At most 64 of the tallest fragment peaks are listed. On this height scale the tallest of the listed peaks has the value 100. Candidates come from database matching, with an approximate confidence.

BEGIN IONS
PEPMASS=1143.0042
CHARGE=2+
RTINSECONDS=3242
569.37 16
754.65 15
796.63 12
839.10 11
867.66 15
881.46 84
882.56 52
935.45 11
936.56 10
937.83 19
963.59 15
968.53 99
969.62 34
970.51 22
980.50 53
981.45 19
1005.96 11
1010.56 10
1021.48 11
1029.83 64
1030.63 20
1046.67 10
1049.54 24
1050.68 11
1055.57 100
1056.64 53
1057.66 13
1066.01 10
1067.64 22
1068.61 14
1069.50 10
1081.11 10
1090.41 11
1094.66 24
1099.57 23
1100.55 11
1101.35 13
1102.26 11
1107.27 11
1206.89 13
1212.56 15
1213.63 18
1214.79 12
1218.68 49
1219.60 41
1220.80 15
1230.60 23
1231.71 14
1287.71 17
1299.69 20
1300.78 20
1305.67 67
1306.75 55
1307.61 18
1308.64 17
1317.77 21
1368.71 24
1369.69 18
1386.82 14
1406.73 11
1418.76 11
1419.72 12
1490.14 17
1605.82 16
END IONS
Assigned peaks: 881.46 = y(8) | 968.53 = y(9) +S | 1055.57 = y(10) +S | 1218.68 = y(11) +Y | 1305.67 = y(12) +S | 1418.76 = y(13) +L | 1029.83 = y(18)++ | 980.50 = b(8) | 1067.64 = b(9) +S | 1230.60 = b(10) +Y | 1317.77 = b(11) +S | 963.59 = b(8)-NH3 | 1049.54 = b(9)-H2O | 1212.56 = b(10)-H2O | 1213.63 = b(10)-NH3 | 1299.69 = b(11)-H2O | 882.56 = y(8) M+1 | 969.62 = y(9) M+1 | 981.45 = b(8) M+1 | 1050.68 = b(9)-H2O M+1 | 1056.64 = y(10) M+1 | 1068.61 = b(9) M+1 | 1214.79 = b(10)-NH3 M+1 | 1219.60 = y(11) M+1 | 1231.71 = b(10) M+1 | 1306.75 = y(12) M+1
Candidate: INPIY(ph)DALSYSSPSDSYQGK
Est. probability: 0.90
Alternatives: none
PTMs: phosphorylation on Y5
Elemental formula: C98H146N23O38P
Monoisotopic mass: 2283.9937 Da
Explained intensity: 64%
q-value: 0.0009
Taxon: Homo sapiens
Neutral mass: 2283.994 Da
Order not fixed by the main ion series: I1-N2, P3-A7, P13-K20

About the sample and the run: In terms of species, the sample is from Homo sapiens. Conditions of this sample: strain: HEK293 SHP2 knockout; material: cells; genotype: SHP2 C459S/D425A substrate-trapping mutant; treatment: EGF; extract: global, PT66 phosphotyrosine antibody and PolyMAC enrichment. Digested with trypsin. MS/MS on LTQ Orbitrap Velos, fragmentation by CID. Low-resolution MS/MS; allow 0.5 m/z on fragment masses.